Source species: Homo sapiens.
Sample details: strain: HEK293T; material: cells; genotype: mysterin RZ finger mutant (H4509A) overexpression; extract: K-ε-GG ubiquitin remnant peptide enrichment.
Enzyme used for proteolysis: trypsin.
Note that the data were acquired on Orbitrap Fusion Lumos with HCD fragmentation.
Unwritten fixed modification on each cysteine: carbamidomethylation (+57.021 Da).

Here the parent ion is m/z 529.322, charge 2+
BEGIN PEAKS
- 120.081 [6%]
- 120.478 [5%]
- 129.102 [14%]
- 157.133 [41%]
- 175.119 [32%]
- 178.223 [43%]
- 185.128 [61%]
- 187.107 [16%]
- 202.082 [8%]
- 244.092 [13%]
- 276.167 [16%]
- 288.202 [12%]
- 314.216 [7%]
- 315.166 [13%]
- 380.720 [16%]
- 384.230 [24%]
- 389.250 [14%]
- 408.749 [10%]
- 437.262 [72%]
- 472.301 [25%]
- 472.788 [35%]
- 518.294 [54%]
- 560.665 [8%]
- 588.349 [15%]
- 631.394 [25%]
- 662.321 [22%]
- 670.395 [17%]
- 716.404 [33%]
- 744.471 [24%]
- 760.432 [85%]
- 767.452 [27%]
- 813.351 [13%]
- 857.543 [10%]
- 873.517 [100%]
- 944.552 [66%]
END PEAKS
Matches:
#1 IALK[GG]EITR, 99%
Modifications: a diglycine remnant of ubiquitin on K4
Calculated mass: 1056.6291 Da
Backbone bonds with an ion: 7 of 7
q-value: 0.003
Species: Homo sapiens
Annotation: 873.517 = y6 | 760.432 = y5 | 437.262 = y6^2 | 944.552 = y7 | 185.128 = b2 | 518.294 = y4 | 157.133 = a2 | 175.119 = y1 | 380.720 = y5^2 | 276.167 = y2 | 389.250 = y3